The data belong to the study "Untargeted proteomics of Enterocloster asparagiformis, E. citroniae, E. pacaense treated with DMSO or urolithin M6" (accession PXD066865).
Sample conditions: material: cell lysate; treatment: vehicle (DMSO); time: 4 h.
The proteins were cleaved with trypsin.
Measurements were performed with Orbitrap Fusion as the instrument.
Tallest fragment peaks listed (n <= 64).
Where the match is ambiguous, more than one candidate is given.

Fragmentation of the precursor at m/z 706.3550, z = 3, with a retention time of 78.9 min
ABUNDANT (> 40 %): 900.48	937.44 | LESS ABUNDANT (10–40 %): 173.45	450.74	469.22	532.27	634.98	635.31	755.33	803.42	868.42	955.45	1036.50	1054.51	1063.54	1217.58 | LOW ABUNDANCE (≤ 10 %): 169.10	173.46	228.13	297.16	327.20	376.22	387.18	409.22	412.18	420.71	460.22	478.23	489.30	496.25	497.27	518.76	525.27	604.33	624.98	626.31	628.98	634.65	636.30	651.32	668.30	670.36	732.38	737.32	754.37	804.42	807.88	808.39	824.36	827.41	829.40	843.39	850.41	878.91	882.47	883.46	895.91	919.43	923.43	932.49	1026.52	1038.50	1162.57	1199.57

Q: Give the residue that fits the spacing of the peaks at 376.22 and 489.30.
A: Between the peaks lies a gap of 113.08, matching leucine or isoleucine (L/I), for which the residue mass is 113.08.

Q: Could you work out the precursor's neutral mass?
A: Applying (m/z − 1.00728) × 3 yields 2116.043 Da.

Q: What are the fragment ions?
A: {"376.22": "y3+", "489.30": "y4+", "604.33": "y5+", "732.38": "y6+", "803.42": "y7+", "900.48": "y8+", "450.74": "y8++", "1063.54": "y9+", "532.27": "y9++", "409.22": "b4+", "496.25": "b5+", "668.30": "b7+", "755.33": "b8+", "868.42": "b9+", "955.45": "b10+", "478.23": "b10++", "1054.51": "b11+", "1217.58": "b12+", "882.47": "y8-H2O+", "883.46": "y8-NH3+", "737.32": "b8-H2O+", "850.41": "b9-H2O+", "937.44": "b10-H2O+", "469.22": "b10-H2O++", "1036.50": "b11-H2O+", "518.76": "b11-H2O++", "1199.57": "b12-H2O+", "1026.52": "a11+", "169.10": "internal PA", "297.16": "internal PAQ", "412.18": "internal PAQD", "460.22": "internal YPAQ", "525.27": "internal PAQDI", "626.31": "internal PAQDIT"}

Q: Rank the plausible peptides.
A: TGIHSGDSISVYPAQDITQK (prob. 99%)

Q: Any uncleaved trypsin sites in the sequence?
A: No.

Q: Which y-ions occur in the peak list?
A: y3, y4, y5, y6, y7, y8 and y9.